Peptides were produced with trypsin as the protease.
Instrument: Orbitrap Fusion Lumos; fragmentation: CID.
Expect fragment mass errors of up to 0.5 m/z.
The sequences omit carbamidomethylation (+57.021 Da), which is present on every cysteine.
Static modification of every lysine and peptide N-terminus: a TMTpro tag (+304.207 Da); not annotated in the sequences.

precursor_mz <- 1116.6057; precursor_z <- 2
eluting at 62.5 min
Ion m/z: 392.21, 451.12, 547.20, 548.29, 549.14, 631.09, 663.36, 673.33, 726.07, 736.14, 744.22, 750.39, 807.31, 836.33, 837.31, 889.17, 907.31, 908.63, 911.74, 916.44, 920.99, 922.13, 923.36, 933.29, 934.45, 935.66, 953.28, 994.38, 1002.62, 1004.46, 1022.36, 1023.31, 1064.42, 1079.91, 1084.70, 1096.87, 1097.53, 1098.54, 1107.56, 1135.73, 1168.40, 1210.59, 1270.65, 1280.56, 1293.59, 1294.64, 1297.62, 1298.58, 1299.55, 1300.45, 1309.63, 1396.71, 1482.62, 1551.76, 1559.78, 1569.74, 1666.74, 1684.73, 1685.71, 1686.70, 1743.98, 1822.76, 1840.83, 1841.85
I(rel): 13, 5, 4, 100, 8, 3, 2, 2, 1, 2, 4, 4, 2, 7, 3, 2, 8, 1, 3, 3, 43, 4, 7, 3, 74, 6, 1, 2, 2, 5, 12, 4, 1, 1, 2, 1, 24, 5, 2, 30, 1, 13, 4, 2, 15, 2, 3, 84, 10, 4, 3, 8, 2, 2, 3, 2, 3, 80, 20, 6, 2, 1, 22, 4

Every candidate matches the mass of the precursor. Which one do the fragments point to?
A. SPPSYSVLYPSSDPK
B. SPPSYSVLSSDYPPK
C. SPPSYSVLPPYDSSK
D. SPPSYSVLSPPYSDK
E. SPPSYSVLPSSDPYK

The answer is A. Matched fragment ions of the b and y series: 23 for A, 18 for B, 16 for C, 17 for D and 16 for E.

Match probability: 0.99
Fragment ions:
451.12	y1
548.29	y2
663.36	y3
750.39	y4
934.45	y6
1097.53	y7
1210.59	y8
1309.63	y9
1396.71	y10
1559.78	y11
1840.83	y14
920.99	y14^2
392.21	b1
673.33	b4
836.33	b5
923.36	b6
1022.36	b7
1135.73	b8
1298.58	b9
1482.62	b11
1569.74	b12
1684.73	b13
916.44	y6-H2O
1004.46	b7-H2O
1280.56	b9-H2O
1551.76	b12-H2O
1666.74	b13-H2O
1270.65	a9
549.14	y2 M+1
1023.31	b7 M+1
1098.54	y7 M+1
1299.55	b9 M+1
1685.71	b13 M+1
1841.85	y14 M+1